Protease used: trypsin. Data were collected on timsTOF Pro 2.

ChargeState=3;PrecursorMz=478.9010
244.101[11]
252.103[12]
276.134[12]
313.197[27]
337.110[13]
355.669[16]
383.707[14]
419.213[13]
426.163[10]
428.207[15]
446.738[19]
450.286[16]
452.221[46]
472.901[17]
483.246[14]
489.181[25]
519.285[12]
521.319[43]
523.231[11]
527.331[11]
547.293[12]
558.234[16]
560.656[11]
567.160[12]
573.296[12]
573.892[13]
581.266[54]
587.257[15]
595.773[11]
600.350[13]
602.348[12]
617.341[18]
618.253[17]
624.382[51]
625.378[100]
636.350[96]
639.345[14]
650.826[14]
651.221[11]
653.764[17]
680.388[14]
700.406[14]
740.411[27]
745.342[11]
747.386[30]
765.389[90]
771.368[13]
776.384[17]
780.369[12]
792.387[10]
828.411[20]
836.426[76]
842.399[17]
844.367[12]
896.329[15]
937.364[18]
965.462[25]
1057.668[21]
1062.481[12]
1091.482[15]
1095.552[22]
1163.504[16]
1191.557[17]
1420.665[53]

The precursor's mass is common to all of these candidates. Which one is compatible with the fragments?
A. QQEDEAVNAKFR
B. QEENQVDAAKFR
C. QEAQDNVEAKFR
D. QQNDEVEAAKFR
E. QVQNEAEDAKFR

The answer is E.

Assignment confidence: 99%
Assigned peaks:
y_3 450.286
b_4-H2O 452.221
parent-H2O^3 472.901
y_8^2 483.246
y_4 521.319
b_5-H2O 581.266
y_10-NH3^2 595.773
y_5 636.350
y_6-H2O 747.386
y_6 765.389
y_7 836.426
y_8 965.462
y_9-NH3 1062.481